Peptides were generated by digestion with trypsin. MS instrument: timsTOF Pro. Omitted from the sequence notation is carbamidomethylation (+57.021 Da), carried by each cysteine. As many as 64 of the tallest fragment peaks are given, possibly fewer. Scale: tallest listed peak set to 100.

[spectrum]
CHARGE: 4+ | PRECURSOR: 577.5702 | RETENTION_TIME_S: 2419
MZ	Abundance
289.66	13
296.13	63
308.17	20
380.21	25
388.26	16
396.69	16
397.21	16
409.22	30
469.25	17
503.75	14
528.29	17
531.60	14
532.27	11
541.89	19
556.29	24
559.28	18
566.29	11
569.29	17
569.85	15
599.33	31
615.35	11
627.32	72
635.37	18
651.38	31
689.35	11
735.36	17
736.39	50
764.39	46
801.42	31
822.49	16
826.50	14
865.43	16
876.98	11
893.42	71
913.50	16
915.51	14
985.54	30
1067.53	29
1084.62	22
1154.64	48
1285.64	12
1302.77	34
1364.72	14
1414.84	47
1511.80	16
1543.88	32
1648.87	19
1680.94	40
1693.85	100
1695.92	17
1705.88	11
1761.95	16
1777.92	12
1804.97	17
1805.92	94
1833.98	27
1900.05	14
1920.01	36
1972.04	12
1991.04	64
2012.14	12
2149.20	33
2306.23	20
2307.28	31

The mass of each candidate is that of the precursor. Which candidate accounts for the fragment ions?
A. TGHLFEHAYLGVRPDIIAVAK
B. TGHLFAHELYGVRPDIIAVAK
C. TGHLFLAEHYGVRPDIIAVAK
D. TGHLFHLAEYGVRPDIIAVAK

Option B: TGHLFAHELYGVRPDIIAVAK. Matched ions (b and y): 13 for A, 19 for B, 13 for C and 13 for D.

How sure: 99%
Fragment assignments:
| m/z | ion |
|---|---|
| 1693.85 | b15 |
| 627.32 | b6 |
| 893.42 | b8 |
| 1991.04 | b18 |
| 296.13 | b3 |
| 736.39 | a7 |
| 1414.84 | y13 |
| 764.39 | b7 |
| 1680.94 | y15 |
| 1920.01 | b17 |
| 2149.20 | y19 |
| 1543.88 | y14 |
| 599.33 | a6 |
| 651.38 | y12++ |
| 409.22 | b4 |
| 556.29 | b5 |
| 308.17 | internal-GHL |
| 528.29 | a5 |
| 469.25 | internal-HLFA |
| 865.43 | a8 |
| 388.26 | y4 |
| 569.85 | y11++ |
| 503.75 | b9++ |
| 826.50 | y8 |
| 2012.14 | y18 |